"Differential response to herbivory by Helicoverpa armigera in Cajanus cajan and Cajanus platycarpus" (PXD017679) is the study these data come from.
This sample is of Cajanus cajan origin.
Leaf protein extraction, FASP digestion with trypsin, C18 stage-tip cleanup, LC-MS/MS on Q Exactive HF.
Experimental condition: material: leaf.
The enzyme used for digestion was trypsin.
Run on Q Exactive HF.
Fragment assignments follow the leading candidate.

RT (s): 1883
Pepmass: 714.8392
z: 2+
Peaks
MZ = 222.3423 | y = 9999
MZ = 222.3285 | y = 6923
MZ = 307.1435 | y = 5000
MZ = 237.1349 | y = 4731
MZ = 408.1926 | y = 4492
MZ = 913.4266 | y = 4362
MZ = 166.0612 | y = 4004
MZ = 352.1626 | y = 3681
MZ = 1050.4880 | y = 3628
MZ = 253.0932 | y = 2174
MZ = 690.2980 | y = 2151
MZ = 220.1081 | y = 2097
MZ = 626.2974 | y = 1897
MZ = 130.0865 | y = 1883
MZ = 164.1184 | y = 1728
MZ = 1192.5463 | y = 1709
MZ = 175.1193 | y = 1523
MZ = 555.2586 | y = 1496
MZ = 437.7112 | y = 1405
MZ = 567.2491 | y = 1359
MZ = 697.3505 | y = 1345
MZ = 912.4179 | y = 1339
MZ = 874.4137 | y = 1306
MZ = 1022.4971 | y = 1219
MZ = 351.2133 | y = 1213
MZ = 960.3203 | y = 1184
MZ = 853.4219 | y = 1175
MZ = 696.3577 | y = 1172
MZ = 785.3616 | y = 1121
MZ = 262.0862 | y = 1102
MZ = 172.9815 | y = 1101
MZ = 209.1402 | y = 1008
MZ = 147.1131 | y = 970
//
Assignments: 147.1131 (y1 +K); 307.1435 (y2 +C[Carbamidomethyl]); 408.1926 (y3 +T); 555.2586 (y4 +F); 626.2974 (y5 +A); 853.4219 (y7 +NI); 1192.5463 (y10 +DSH); 237.1349 (b2 +VH); 352.1626 (b3 +D); 690.2980 (b6 +SHN); 874.4137 (b8 +IA); 437.7112 (b8++); 130.0865 (y1-NH3); 785.3616 (b7-H2O); 209.1402 (a2); 253.0932 (internal-HD); 262.0862 (internal-TC[Carbamidomethyl])
Plausible peptides: {"VHDSHNIAFTC[Carbamidomethyl]K": "very high"}
Modified residues: carbamidomethylation on C11
Molecular formula: C61H93N19O19S
Monoisotopic mass: 1427.6616 Da
Precursor error: +1.6 ppm
Intensity explained: 46%
Bonds covered: 9 of 11
Taxon: Cajanus cajan
Neutral mass: 1427.664 Da
Order not shown by the fragments: V1-H2, S4-H5